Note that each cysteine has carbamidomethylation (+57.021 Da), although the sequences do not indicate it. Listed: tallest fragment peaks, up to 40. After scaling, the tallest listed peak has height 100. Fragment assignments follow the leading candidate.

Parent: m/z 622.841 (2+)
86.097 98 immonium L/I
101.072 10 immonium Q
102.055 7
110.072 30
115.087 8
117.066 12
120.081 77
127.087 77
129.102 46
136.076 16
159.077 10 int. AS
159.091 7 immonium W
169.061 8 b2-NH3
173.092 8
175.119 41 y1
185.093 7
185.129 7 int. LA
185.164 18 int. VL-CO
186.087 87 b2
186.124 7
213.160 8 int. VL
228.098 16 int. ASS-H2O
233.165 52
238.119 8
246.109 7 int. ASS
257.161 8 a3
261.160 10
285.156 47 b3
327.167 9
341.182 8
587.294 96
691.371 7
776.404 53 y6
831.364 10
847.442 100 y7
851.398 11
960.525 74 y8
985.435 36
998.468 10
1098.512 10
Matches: {"ANVLASSQLWR": "secure"}
Molecular formula: C55H89N17O16 | Calculated monoisotopic mass: 1243.6673 Da | Explained intensity: 52% | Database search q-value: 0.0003 | From protein: 3-isopropylmalate dehydrogenase (leuB, Q51375) | Organism: Pseudomonas aeruginosa | Neutral mass: 1243.667 Da

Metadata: Organism(s): Pseudomonas aeruginosa BWHPSA046. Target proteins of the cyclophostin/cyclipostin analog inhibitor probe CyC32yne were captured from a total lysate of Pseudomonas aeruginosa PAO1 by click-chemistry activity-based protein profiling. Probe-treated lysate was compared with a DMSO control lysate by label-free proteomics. The sample: strain: PAO1; material: total cell lysate; extract: streptavidin enrichment of desthiobiotin-clicked proteins. The protein sample was treated with trypsin for digestion. Instrument of acquisition: Q Exactive Plus. These are deconvoluted peaks, so an ion of higher charge, the precursor included, can appear at its 1+ m/z.